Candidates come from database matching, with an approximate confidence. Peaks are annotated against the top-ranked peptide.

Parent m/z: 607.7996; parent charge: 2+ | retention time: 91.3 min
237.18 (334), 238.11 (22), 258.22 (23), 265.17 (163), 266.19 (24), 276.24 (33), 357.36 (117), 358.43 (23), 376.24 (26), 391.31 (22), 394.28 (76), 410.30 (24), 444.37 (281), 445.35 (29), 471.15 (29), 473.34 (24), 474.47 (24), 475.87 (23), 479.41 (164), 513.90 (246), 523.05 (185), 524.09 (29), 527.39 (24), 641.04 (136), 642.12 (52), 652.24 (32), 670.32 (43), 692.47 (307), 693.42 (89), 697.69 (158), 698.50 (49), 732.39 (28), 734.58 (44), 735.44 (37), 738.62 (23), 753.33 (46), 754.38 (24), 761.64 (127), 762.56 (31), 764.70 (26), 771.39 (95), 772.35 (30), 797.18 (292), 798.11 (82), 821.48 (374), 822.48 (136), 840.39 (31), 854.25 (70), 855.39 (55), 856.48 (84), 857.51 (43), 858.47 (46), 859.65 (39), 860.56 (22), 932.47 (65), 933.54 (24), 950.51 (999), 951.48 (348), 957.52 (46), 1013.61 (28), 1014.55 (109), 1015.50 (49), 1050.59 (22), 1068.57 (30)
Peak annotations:
357.36 → y3
444.37 → y4
692.47 → y6
821.48 → y7
950.51 → y8
475.87 → y8²⁺
265.17 → b2
394.28 → b3
670.32 → b5
771.39 → b6
858.47 → b7
1068.57 → b9
527.39 → y5-H2O
932.47 → y8-H2O
376.24 → b3-H2O
652.24 → b5-H2O
753.33 → b6-H2O
840.39 → b7-H2O
1050.59 → b9-H2O
237.18 → a2
358.43 → y3 13C
445.35 → y4 13C
693.42 → y6 13C
754.38 → b6-H2O 13C
772.35 → b6 13C
822.48 → y7 13C
951.48 → y8 13C
Sequence: TYEEFTSPLK 99%
Elemental formula: C56H83N11O19; Bond coverage: 7 of 9; Species: Bdellovibrio bacteriovorus; Residues whose order the peaks leave open: T1-Y2, P8-L9

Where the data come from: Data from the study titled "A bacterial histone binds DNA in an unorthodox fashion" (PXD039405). Recorded for this sample: organism: Bdellovibrio bacteriovorus; material: cells; extract: sucrose gradient top fraction (soluble cytosolic proteins); method: LTQ Orbitrap Velos, CID, 120 min stepped gradient. Protease used: trypsin. Fragmentation: CID. Fragments were measured at unit resolution, so match them within 0.5 m/z.